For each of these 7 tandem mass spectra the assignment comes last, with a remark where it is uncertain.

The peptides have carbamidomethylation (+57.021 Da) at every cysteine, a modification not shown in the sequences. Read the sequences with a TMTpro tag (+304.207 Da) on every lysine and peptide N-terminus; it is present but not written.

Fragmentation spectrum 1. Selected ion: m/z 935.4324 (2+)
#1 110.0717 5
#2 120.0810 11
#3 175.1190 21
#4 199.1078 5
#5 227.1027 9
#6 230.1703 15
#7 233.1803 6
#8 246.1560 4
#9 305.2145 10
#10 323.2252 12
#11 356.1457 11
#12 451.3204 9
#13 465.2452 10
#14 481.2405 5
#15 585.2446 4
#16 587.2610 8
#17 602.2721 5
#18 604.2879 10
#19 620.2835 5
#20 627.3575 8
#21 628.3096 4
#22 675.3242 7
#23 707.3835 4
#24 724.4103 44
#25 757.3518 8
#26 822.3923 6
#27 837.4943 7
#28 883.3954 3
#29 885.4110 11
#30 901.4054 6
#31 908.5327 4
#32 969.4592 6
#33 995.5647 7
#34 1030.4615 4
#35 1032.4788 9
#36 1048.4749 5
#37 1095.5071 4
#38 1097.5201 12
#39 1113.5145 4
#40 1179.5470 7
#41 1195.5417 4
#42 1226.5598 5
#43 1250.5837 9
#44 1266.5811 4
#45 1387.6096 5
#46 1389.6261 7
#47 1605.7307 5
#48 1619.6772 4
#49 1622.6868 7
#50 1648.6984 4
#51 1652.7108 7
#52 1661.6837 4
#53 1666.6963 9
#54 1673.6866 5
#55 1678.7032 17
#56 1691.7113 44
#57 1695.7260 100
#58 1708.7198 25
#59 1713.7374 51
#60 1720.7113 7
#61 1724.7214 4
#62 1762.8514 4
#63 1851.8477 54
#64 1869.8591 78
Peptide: unassigned

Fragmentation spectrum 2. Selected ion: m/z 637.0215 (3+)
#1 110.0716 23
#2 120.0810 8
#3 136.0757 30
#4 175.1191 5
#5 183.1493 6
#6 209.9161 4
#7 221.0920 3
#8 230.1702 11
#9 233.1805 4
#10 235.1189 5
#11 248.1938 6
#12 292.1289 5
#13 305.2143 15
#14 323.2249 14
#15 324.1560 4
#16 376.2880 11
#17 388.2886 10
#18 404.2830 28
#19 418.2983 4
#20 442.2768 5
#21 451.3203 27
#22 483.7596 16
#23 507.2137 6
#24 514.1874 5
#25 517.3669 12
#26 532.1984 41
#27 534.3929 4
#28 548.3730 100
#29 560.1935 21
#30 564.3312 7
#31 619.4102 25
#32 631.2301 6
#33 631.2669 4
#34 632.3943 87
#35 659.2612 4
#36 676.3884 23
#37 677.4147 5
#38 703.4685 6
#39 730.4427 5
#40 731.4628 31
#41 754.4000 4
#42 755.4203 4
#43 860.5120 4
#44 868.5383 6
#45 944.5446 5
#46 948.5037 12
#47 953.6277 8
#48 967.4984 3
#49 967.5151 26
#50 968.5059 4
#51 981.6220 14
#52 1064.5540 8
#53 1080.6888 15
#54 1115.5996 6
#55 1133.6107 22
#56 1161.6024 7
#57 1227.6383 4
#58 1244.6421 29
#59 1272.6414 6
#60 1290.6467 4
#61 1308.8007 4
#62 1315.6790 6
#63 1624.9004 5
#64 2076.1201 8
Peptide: VIDVPDPPEAPK + an aluminium ion in place of three protons (+23.958 Da) (site open)
Est. probability: 0.90
Assigned peaks: cleaved tag at 305.2143, internal-PPE at 324.1560, a1 at 376.2880, b1 at 404.2830, y1 at 451.3203, b2 at 517.3669, y2 at 548.3730, internal-PD[Cation:Al]PPE at 560.1935, y3 at 619.4102, internal-PD[Cation:Al]PPEA at 631.2301, b3 at 632.3943, a4 at 703.4685, y4-H2O at 730.4427, b4 at 731.4628, b6 at 967.4984, b6 isotope at 968.5059, b7 at 1064.5540, a8 at 1133.6107, b8 at 1161.6024, b9-H2O at 1272.6414, b9 at 1290.6467

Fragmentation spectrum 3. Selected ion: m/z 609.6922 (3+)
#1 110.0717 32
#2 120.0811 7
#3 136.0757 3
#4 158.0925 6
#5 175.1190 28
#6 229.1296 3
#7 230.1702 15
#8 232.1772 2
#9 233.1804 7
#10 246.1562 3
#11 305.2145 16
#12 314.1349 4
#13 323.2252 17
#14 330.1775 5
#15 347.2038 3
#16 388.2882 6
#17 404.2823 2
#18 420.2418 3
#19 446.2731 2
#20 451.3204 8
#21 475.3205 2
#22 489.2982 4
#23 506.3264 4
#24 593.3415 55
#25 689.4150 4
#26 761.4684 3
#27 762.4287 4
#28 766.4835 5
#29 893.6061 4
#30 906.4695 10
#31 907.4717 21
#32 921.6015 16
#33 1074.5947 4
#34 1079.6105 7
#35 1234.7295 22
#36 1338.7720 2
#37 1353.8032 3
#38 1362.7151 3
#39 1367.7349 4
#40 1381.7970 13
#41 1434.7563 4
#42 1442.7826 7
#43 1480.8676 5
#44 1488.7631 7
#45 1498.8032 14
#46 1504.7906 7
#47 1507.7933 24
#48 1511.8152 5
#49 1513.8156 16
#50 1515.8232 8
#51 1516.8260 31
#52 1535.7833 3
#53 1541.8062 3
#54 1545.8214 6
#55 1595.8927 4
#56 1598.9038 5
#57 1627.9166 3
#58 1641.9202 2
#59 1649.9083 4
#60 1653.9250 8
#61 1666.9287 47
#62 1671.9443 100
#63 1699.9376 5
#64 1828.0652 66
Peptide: PSKPTDFVTAR
Est. probability: 0.99
Assigned peaks: Imm-F at 120.0811, y1-NH3 at 158.0925, y1 at 175.1190, y2-NH3 at 229.1296, y2 at 246.1562, cleaved tag at 305.2145, internal-PTD at 314.1349, y3-NH3 at 330.1775, y3 at 347.2038, y4 at 446.2731, b2 at 489.2982, y5 at 593.3415, a3 at 893.6061, y8 at 906.4695, b3 at 921.6015, b6 at 1234.7295, y9 at 1338.7720, a7 at 1353.8032, b7 at 1381.7970, b8 at 1480.8676

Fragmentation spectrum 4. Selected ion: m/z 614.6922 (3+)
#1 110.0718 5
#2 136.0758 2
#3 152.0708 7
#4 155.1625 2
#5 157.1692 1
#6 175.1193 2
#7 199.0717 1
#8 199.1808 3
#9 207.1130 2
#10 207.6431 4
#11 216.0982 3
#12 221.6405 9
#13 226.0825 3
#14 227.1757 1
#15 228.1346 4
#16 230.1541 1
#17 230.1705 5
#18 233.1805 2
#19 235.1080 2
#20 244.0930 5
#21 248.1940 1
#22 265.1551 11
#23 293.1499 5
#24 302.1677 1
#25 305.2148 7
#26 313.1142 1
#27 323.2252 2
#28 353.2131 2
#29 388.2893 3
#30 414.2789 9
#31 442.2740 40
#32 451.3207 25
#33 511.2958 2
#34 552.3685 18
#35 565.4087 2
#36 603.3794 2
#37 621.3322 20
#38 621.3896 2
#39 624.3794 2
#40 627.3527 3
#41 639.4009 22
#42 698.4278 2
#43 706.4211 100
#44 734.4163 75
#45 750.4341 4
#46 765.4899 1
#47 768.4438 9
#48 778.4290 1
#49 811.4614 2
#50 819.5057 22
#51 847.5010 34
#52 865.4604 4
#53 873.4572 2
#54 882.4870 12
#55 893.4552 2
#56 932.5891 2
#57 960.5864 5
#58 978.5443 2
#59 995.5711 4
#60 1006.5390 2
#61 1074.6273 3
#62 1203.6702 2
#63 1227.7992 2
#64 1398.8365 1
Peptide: none found

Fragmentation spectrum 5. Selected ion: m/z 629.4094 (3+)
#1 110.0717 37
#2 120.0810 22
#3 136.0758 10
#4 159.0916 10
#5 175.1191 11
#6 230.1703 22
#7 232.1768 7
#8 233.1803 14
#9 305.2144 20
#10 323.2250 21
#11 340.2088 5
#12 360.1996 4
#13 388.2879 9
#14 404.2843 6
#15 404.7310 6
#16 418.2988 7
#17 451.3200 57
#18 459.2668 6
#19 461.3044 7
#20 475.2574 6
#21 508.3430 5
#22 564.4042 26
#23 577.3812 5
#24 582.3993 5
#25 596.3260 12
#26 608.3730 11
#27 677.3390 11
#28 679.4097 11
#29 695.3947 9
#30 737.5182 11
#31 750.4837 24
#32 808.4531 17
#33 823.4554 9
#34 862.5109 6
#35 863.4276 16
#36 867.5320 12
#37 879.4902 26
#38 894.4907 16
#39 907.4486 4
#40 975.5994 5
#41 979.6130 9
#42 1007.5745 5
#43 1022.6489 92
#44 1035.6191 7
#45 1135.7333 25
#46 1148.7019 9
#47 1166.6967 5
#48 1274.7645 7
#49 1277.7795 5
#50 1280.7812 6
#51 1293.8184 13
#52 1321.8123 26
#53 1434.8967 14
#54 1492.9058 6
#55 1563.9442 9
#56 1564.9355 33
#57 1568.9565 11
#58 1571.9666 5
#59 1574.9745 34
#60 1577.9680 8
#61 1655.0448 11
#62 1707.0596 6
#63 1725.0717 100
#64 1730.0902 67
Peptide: KLGDIWIK with an M+1 precursor
Est. probability: 0.99
Assigned peaks: Imm-W at 159.0916, cleaved tag at 305.2144, y1 at 451.3200, y2 at 564.4042, b1 at 737.5182, y3 at 750.4837, b4 at 1022.6489, y6 at 1035.6191, b5 at 1135.7333, y7 at 1148.7019, a6 at 1293.8184, b6 at 1321.8123, b7 at 1434.8967

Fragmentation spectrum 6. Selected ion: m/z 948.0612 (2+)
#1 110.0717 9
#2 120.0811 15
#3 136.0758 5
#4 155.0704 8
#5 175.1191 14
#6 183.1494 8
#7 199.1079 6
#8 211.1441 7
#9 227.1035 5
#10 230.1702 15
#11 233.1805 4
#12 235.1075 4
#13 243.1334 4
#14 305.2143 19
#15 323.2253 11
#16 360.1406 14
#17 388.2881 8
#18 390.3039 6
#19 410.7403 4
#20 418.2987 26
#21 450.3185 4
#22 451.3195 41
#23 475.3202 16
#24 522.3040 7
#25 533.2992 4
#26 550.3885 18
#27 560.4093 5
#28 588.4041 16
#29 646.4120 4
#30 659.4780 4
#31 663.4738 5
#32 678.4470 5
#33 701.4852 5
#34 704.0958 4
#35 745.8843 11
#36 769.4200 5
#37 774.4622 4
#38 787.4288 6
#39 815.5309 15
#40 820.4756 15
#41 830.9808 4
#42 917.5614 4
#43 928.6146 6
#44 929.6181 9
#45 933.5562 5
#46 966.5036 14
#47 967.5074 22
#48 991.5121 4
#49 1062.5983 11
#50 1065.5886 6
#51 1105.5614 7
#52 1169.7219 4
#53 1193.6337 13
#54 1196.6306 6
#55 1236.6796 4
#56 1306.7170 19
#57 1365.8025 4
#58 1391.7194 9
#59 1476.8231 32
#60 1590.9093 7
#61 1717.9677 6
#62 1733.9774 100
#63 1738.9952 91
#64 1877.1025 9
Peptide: LGIINIPAFEFSLR with an M+1 precursor
Est. probability: 0.99
Assigned peaks: Imm-F at 120.0811, y1 at 175.1191, cleaved tag at 305.2143, a1 at 390.3039, b1 at 418.2987, b2 at 475.3202, y4 at 522.3040, a3 at 560.4093, b3 at 588.4041, b4 at 701.4852, b5 at 815.5309, b6 at 928.6146, b6 isotope at 929.6181, y8 at 966.5036, y8 isotope at 967.5074, y10 at 1193.6337, y11 at 1306.7170, y13 at 1476.8231

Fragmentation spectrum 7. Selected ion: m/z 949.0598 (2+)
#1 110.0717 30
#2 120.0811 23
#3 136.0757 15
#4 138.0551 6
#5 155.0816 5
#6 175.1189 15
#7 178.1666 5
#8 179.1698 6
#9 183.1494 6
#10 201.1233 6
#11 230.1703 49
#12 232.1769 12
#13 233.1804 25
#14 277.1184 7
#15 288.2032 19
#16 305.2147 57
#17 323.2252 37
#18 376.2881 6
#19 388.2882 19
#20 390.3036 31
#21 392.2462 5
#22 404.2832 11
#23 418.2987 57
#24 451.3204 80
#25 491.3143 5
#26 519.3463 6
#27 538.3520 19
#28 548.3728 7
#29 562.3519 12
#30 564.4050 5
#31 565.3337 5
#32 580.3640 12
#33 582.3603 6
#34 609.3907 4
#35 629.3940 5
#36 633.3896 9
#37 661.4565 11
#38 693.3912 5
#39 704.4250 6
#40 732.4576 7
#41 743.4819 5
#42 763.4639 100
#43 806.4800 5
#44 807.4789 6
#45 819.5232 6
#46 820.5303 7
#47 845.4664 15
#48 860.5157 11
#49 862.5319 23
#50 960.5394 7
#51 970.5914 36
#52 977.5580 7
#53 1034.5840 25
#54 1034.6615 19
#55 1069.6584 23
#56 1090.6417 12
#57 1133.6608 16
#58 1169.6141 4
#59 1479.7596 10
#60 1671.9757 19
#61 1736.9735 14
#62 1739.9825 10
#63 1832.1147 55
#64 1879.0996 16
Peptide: IM[Oxidation]QLLDVPQSK with an M+1 precursor
Est. probability: 0.99
Assigned peaks: cleaved tag at 305.2147, a1 at 390.3036, b1 at 418.2987, y1 at 451.3204, y2 at 538.3520, b2 at 565.3337, b3-CH4SO at 629.3940, b3 at 693.3912, y4 at 763.4639, b4 at 806.4800, b4 isotope at 807.4789, y5 at 862.5319, y6-NH3 at 960.5394, b6-CH4SO at 970.5914, y6 at 977.5580, b6 at 1034.5840, b7-CH4SO at 1069.6584, y7 at 1090.6417, b7 at 1133.6608

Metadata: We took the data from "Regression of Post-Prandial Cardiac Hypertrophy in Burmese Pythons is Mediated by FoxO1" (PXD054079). Source organism: Python bivittatus. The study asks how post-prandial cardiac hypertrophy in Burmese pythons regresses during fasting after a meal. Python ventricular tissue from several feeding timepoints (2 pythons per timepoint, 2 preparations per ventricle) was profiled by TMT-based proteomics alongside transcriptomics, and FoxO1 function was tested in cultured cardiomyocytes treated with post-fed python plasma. The digestion used trypsin. Spectra from Q Exactive HF-X. Fragment m/z values are singly charged equivalents where a charge could be assigned, and as recorded otherwise.